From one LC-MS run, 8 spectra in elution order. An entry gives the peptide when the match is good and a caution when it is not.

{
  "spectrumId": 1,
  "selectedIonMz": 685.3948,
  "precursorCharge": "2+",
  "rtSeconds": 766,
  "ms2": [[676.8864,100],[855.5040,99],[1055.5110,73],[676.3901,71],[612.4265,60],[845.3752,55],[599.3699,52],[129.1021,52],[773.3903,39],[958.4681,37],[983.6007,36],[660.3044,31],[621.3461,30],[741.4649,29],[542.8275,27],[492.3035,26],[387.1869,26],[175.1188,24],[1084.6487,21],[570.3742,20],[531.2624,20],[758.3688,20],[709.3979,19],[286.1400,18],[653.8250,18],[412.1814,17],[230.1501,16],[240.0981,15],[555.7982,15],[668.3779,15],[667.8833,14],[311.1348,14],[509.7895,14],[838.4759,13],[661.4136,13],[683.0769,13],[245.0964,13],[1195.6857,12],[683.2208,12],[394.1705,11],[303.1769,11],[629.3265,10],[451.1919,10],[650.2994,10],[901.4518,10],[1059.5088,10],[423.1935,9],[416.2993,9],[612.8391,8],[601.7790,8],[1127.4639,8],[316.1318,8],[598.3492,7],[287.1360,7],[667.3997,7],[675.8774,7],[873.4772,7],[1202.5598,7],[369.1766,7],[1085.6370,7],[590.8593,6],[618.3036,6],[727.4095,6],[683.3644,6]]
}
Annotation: 416.2993 y3+ | 741.4649 y6+ | 855.5040 y7+ | 983.6007 y8+ | 492.3035 y8++ | 1084.6487 y9+ | 542.8275 y9++ | 599.3699 y10++ | 286.1400 b3+ | 387.1869 b4+ | 629.3265 b6+ | 758.3688 b7+ | 555.7982 b10++ | 129.1021 y1-H2O+ | 838.4759 y7-NH3+ | 590.8593 y10-NH3++ | 369.1766 b4-H2O+ | 676.3901 prec-H2O++ | 676.8864 prec-NH3++ | 230.1501 TK internal
Candidate: GDLTKNEPVRLK (0.99)
Elemental formula: C59H104N18O19
Share of listed intensity explained: 47%
Observed mass: 1368.775 Da

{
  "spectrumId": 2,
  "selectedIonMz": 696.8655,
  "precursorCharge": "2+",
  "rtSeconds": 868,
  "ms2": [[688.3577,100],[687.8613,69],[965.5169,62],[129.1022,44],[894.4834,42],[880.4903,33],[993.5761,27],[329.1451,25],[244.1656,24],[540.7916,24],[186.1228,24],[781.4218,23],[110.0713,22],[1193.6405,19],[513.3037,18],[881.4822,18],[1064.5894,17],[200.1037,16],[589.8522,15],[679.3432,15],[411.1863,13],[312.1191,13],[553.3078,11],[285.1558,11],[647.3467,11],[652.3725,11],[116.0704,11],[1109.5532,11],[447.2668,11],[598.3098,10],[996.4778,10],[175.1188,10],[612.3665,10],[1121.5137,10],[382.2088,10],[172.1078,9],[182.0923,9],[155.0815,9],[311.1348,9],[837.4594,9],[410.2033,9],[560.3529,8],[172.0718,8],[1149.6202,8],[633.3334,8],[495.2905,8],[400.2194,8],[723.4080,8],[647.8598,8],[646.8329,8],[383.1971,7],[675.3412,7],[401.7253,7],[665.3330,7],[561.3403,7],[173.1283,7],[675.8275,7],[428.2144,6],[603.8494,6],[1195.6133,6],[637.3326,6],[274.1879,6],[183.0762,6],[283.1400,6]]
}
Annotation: 175.1188 y1+ | 447.2668 y4+ | 560.3529 y5+ | 723.4080 y6+ | 837.4594 y7+ | 894.4834 y8+ | 965.5169 y9+ | 1064.5894 y10+ | 1193.6405 y11+ | 200.1037 b2+ | 329.1451 b3+ | 428.2144 b4+ | 182.0923 b2-H2O+ | 183.0762 b2-NH3+ | 311.1348 b3-H2O+ | 312.1191 b3-NH3+ | 410.2033 b4-H2O+ | 411.1863 b4-NH3+ | 172.1078 a2+ | 400.2194 a4+ | 687.8613 prec-H2O++ | 688.3577 prec-NH3++ | 172.0718 GN internal | 186.1228 KG internal
Candidate: QAEVAGNYLSKGR (0.99)
Elemental formula: C59H97N19O20
Share of listed intensity explained: 50%
Observed mass: 1391.716 Da

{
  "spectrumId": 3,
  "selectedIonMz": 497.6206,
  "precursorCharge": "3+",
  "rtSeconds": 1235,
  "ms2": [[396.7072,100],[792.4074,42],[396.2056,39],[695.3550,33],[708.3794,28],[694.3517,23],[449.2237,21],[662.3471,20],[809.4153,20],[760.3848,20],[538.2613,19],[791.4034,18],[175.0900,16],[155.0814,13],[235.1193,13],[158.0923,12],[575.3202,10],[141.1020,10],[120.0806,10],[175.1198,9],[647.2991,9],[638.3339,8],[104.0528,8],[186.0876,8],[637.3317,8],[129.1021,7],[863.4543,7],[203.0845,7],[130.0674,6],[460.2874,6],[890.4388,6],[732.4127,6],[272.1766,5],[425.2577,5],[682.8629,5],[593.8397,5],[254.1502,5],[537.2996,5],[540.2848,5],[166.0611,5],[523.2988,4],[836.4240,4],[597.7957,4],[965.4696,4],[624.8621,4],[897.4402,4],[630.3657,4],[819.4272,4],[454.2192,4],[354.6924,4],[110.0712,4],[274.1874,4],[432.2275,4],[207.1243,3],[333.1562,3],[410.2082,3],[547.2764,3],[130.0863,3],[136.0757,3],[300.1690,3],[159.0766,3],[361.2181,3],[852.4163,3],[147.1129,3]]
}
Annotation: 147.1129 y1+ | 537.2996 b9++ | 593.8397 b10++ | 129.1021 y1-H2O+ | 130.0863 y1-NH3+ | 120.0806 immonium F
Candidate: RIRNEFTGVLTGK (0.70) / GGKGLIRAVTEYAR (0.05)
Observed mass: 1489.840 Da
Likely also present: NAFSDVSVR, charge 2, m/z 497.75; its peaks: 175.1198 y1+ | 186.0876 b2+ | 274.1874 y2+ | 333.1562 b3+ | 361.2181 y3+ | 460.2874 y4+ | 662.3471 y6+ | 809.4153 y7+

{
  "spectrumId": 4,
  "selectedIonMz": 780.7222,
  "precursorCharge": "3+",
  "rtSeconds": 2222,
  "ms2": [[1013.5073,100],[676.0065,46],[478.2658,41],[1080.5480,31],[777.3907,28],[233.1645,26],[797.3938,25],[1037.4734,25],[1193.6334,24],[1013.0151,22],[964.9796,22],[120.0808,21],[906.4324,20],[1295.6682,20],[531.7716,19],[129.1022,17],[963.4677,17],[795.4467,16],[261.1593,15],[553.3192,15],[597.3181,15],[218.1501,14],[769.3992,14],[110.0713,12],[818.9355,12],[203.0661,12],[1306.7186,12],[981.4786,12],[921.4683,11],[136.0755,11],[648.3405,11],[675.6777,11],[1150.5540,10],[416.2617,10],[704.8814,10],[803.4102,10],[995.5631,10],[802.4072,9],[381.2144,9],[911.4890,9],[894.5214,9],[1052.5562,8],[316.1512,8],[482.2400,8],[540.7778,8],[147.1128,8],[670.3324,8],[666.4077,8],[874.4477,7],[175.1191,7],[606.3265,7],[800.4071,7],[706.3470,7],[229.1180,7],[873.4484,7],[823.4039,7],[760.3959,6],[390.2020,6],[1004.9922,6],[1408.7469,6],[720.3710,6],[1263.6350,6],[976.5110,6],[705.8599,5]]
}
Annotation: 147.1128 y1+ | 218.1501 y2+ | 381.2144 y3+ | 800.4071 y7+ | 1013.0151 y18++ | 675.6777 y18+++ | 203.0661 b2+ | 316.1512 b3+ | 129.1022 y1-H2O+ | 670.3324 y12-NH3++ | 136.0755 immonium Y
Candidate: SDIPSNEQIRTALDNAYAYAK (0.90)
Elemental formula: C101H158N28O36
Share of listed intensity explained: 14%
Observed mass: 2339.145 Da
Likely also present: LFESEVVEIGDQTVEIHGIAR, charge 3, m/z 781.07; its peaks: 175.1191 y1+ | 261.1593 b2+ | 390.2020 b3+ | 416.2617 y4+ | 553.3192 y5+ | 666.4077 y6+ | 795.4467 y7+ | 894.5214 y8+ | 995.5631 y9+ | 1295.6682 y12+

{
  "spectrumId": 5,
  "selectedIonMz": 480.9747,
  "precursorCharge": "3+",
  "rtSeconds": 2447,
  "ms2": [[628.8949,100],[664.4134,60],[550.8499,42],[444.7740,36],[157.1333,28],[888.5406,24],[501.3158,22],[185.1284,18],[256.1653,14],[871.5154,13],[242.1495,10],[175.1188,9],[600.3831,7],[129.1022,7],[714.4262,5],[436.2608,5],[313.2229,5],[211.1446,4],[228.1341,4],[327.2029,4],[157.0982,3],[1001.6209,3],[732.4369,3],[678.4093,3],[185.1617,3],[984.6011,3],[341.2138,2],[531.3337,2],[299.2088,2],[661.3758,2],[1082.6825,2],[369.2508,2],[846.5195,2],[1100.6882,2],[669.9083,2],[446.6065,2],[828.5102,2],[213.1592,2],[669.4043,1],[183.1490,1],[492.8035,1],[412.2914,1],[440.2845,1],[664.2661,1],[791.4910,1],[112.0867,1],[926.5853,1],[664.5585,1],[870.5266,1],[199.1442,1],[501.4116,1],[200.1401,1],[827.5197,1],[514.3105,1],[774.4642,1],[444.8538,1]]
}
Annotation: 175.1188 y1+ | 531.3337 y4+ | 678.4093 y5+ | 791.4910 y6+ | 888.5406 y7+ | 444.7740 y7++ | 1001.6209 y8+ | 501.3158 y8++ | 1100.6882 y9+ | 550.8499 y9++ | 600.3831 y10++ | 628.8949 y11++ | 664.4134 y12++ | 185.1284 b2+ | 242.1495 b3+ | 341.2138 b4+ | 440.2845 b5+ | 514.3105 y4-NH3+ | 661.3758 y5-NH3+ | 774.4642 y6-NH3+ | 870.5266 y7-H2O+ | 871.5154 y7-NH3+ | 436.2608 y7-NH3++ | 984.6011 y8-NH3+ | 492.8035 y8-NH3++ | 1082.6825 y9-H2O+ | 157.1333 a2+ | 313.2229 a4+ | 412.2914 a5+ | 129.1022 GV-CO internal | 157.0982 GV internal | 183.1490 LP-CO internal | 199.1442 VV internal | 211.1446 LP internal | 213.1592 VL internal | 228.1341 AGV internal | 256.1653 GVV internal | 327.2029 AGVV internal | 369.2508 GVVL internal | 714.4262 PLFSLR internal | 112.0867 immonium R-NH3
Candidate: LAGVVLPLFSLRR (0.99)
Elemental formula: C68H117N19O15
Share of listed intensity explained: 95%
Observed mass: 1439.902 Da

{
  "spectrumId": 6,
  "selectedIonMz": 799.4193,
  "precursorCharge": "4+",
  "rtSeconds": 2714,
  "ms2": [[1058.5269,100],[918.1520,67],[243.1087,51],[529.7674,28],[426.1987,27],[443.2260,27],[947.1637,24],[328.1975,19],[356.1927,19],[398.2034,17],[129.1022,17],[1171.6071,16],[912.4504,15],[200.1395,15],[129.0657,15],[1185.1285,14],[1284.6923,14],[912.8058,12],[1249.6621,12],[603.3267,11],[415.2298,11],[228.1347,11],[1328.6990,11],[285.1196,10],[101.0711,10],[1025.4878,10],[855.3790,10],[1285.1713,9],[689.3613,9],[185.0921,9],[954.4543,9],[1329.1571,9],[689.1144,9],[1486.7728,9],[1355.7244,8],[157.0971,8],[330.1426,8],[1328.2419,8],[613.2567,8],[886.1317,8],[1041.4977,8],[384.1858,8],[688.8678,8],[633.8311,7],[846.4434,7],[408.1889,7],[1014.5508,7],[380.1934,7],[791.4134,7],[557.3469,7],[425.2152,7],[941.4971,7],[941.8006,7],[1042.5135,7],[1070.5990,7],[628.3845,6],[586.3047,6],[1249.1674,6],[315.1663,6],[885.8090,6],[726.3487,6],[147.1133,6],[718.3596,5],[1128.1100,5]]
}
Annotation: 147.1133 y1+ | 603.3267 y5+ | 718.3596 y6+ | 846.4434 y7+ | 1058.5269 y9+ | 529.7674 y9++ | 1171.6071 y10+ | 586.3047 y10++ | 1284.6923 y11+ | 1355.7244 y12+ | 1486.7728 y13+ | 1070.5990 y19++ | 1128.1100 y20++ | 1185.1285 y21++ | 1249.1674 y22++ | 885.8090 y24+++ | 918.1520 y25+++ | 947.1637 y26+++ | 129.0657 b2+ | 243.1087 b3+ | 356.1927 b4+ | 443.2260 b5+ | 129.1022 y1-H2O+ | 1041.4977 y9-NH3+ | 425.2152 b5-H2O+ | 426.1987 b5-NH3+ | 101.0711 a2+ | 328.1975 a4+ | 415.2298 a5+ | 157.0971 GV internal | 185.0921 SP internal | 200.1395 AK internal | 228.1347 NL internal | 315.1663 NLS internal | 384.1858 PSAQ internal | 613.2567 PSAQND internal | 1249.6621 y22++ iso1
Candidate: GANLSPSAQNDLEVAKIMALIPDKDWNGVK (0.99)
Elemental formula: C140H228N38O45S
Share of listed intensity explained: 73%
Observed mass: 3193.648 Da

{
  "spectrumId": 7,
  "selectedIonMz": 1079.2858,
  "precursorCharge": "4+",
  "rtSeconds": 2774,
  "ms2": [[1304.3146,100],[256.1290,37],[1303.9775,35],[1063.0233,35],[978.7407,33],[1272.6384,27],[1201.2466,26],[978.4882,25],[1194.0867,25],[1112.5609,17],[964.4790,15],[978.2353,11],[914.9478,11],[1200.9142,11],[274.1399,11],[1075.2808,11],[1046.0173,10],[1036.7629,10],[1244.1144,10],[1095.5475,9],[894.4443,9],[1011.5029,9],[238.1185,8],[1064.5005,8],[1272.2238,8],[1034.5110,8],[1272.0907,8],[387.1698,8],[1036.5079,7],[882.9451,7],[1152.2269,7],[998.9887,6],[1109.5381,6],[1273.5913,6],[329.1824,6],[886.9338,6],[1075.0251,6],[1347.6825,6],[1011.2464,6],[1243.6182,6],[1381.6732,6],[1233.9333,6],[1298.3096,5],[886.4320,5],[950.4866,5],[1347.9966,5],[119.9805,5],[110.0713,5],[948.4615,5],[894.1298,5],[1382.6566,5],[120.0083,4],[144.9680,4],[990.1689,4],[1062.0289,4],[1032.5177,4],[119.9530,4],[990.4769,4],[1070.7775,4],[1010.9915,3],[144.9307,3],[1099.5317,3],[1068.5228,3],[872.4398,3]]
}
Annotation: 882.9451 y17++ | 948.4615 y18++ | 998.9887 y19++ | 1034.5110 y20++ | 1063.0233 y21++ | 1112.5609 y22++ | 1194.0867 y23++ | 1243.6182 y24++ | 1200.9142 y33+++ | 1303.9775 y36+++ | 274.1399 b3+ | 1347.6825 b12+ | 886.4320 b15++ | 914.9478 b16++ | 964.4790 b17++ | 1046.0173 b18++ | 1095.5475 b19++ | 1233.9333 b35+++ | 990.4769 y19-NH3++ | 1382.6566 y27-NH3++ | 256.1290 b3-H2O+ | 387.1698 b4-H2O+ | 1075.0251 prec-NH3++++ | 329.1824 VGAT internal | 110.0713 immonium H | 886.9338 b15++ iso1 | 1075.2808 prec-NH3++++ iso1 | 1201.2466 y33+++ iso1 | 1244.1144 y24++ iso1 | 1304.3146 y36+++ iso1
Candidate: ATTMPLVFQSRDWTHGVYVGATMGSEMTAAAFGNIGQVRR (0.90)
Elemental formula: C188H293N55O56S3
Share of listed intensity explained: 63%
Observed mass: 4313.114 Da

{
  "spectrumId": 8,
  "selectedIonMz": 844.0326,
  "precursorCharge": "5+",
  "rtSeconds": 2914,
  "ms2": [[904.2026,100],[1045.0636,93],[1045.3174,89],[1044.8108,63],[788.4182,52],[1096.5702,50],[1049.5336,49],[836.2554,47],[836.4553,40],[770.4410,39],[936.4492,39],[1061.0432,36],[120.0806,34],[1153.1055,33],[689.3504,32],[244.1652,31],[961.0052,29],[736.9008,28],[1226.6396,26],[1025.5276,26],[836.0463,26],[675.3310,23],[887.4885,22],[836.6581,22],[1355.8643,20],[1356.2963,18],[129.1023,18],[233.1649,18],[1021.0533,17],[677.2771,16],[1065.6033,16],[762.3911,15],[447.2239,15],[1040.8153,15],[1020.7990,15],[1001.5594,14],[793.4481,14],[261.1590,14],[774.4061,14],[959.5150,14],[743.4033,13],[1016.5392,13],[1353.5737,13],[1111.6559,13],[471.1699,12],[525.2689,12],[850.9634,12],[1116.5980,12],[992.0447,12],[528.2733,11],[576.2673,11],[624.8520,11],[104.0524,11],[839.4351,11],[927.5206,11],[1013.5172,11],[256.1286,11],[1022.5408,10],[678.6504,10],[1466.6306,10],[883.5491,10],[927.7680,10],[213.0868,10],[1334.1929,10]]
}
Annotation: 887.4885 y8+ | 1016.5392 y9+ | 736.9008 y14++ | 793.4481 y15++ | 850.9634 y16++ | 961.0052 y18++ | 1025.5276 y19++ | 1061.0432 y20++ | 1096.5702 y21++ | 1153.1055 y22++ | 1226.6396 y23++ | 1334.1929 y25++ | 936.4492 b8+ | 1049.5336 b9+ | 525.2689 b9++ | 104.0524 immonium M | 120.0806 immonium F
Candidate: LMEKADTFLIGGAMANTFLAAEGYDLGASKIEGDKLDLAR (0.90)
Elemental formula: C186H299N47O60S2
Share of listed intensity explained: 29%
Observed mass: 4215.127 Da

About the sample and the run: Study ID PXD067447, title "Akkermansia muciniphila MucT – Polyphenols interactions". The sample was prepared from Akkermansia muciniphila ATCC BAA-835. Experimental condition: strain: MucT (ATCC BAA-835); material: cells; medium: basal medium; treatment: vehicle control; time: 12 h. The digesting enzyme was trypsin. MS2 spectra: HCD, acquired on Orbitrap Exploris 480.